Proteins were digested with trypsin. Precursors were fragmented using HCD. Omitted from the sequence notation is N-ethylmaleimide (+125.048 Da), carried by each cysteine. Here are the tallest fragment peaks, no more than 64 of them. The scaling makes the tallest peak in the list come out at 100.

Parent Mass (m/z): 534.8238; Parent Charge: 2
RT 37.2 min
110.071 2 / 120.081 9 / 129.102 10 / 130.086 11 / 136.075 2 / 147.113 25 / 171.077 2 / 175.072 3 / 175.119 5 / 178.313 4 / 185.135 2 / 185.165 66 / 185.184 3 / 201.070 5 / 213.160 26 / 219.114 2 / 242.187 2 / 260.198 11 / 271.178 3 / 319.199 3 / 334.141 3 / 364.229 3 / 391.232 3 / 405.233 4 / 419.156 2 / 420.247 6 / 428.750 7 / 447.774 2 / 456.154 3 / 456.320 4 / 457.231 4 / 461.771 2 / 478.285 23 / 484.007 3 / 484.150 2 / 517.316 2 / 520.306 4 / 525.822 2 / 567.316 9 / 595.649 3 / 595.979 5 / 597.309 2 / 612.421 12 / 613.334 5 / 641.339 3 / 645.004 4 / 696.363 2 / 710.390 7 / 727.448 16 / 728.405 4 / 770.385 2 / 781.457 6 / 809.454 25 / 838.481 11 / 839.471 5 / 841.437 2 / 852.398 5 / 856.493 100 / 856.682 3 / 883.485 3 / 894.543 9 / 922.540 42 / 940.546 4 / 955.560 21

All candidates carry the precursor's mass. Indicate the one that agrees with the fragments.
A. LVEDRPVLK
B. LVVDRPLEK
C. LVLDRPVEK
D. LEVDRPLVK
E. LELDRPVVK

A, peptide LVEDRPVLK.

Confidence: 0.99
Peak identities: 856.49 = y_7, 185.17 = a_2, 922.54 = b_8, 213.16 = b_2, 809.45 = b_7, 147.11 = y_1, 478.29 = y_8 2+, 955.56 = y_8, 727.45 = y_6, 612.42 = y_5, 130.09 = y_1-NH3, 260.20 = y_2, 838.48 = y_7-H2O, 129.10 = y_1-H2O, 894.54 = a_8, 710.39 = b_6, 428.75 = y_7 2+, 781.46 = a_7, 613.33 = b_5, 839.47 = y_7-NH3, 405.23 = b_7 2+, 457.23 = b_4, 456.32 = y_4, 364.23 = y_6 2+, 242.19 = y_2-H2O, 525.82 = prec-H2O 2+, 461.77 = b_8 2+